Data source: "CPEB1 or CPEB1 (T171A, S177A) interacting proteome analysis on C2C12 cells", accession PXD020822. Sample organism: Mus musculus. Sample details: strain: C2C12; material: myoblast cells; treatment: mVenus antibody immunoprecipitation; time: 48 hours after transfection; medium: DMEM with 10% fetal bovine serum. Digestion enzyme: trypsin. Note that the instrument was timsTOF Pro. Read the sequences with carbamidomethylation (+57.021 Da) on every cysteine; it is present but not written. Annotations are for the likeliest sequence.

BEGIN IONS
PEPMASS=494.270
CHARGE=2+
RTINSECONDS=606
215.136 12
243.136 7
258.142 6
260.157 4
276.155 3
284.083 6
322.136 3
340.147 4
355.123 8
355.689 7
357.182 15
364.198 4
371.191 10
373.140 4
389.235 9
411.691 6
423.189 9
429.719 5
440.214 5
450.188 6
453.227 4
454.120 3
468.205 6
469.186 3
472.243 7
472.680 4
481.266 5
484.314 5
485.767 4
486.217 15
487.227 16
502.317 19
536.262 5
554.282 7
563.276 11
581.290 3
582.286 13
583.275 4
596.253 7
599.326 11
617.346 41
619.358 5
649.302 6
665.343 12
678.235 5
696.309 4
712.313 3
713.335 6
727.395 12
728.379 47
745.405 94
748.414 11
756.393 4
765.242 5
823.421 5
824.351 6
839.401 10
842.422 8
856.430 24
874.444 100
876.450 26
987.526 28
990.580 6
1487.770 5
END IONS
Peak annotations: 276.16 -> y2; 389.24 -> y3; 502.32 -> y4; 617.35 -> y5; 745.41 -> y6; 874.44 -> y7; 243.14 -> b2; 371.19 -> b3; 486.22 -> b4; 258.14 -> y2-18; 484.31 -> y4-18; 599.33 -> y5-18; 727.40 -> y6-18; 728.38 -> y6-17; 364.20 -> y6-18^2+; 856.43 -> y7-18; 468.21 -> b4-18; 469.19 -> b4-17; 581.29 -> b5-18; 582.29 -> b5-17; 823.42 -> b7-18; 215.14 -> a2; 987.53 -> prec
Leading candidate: IEQDLLEK (0.99)
Modified residues: none | Intensity explained: 63% | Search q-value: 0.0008 | Neutral mass: 986.525 Da | Order taken from the database: E7-K8